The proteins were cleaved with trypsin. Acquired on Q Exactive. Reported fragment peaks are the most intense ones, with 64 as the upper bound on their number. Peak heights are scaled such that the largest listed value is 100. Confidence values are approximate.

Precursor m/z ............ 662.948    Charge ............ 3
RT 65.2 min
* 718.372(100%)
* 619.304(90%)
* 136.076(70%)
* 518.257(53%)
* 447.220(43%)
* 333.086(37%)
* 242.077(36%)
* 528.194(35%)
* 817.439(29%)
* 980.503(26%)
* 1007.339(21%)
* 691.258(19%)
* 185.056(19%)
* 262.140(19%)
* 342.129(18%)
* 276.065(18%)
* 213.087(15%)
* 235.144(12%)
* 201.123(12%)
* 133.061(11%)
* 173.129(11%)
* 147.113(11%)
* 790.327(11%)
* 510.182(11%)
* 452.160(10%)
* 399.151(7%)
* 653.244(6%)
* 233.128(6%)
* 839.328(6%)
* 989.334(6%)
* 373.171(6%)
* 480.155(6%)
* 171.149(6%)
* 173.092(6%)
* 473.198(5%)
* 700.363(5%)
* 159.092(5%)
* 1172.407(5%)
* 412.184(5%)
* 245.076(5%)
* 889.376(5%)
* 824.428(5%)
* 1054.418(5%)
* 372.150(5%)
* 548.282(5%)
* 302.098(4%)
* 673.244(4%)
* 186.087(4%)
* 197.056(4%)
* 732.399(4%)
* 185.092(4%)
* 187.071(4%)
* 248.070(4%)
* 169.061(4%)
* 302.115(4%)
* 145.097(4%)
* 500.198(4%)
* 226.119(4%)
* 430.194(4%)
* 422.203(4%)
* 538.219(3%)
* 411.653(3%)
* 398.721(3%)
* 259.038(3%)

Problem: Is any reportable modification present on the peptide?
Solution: Yes. Reportable: carbamidomethylation on C2.

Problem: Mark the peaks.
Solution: 136.076 (Y immonium), 145.097 (internal TA-CO), 147.113 (y1), 169.061 (internal EG-H2O), 173.092 (internal TA), 173.129 (internal VT-CO), 185.092 (internal PD-CO), 186.087 (internal GQ), 187.071 (internal EG), 201.123 (internal VT), 213.087 (internal PD), 245.076 (internal DE), 248.070 (a2), 262.140 (y2), 276.065 (b2), 302.098 (internal DEG), 333.086 (b3), 342.129 (internal PDE), 372.150 (internal AGQD), 373.171 (y3-NH3), 399.151 (internal PDEG), 430.194 (y4-NH3), 447.220 (y4), 452.160 (a4), 480.155 (b4), 518.257 (y5), 528.194 (internal PDEGE), 619.304 (y6), 691.258 (internal PDEGEY), 700.363 (y7-H2O), 718.372 (y7), 817.439 (y8), 980.503 (y9), 989.334 (b9-H2O), 1007.339 (b9)

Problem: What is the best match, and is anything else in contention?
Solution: DC[+57.0215]GFPDEGEYVVTAGQDK
Confidence: very high, 99%
Lower-ranked matches: n/a

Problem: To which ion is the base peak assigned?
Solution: The identity of the m/z 718.372 peak is y7: the last 7 residues (VTAGQDK), charge 1+.

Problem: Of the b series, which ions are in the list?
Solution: b2, b3, b4 and b9.

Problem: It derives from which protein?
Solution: Titin (Ttn, A2ASS6), residues 14583 to 14600.

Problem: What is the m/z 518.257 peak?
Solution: Ion y5 is the peak at m/z 518.257: the last 5 residues (AGQDK), charge 1+.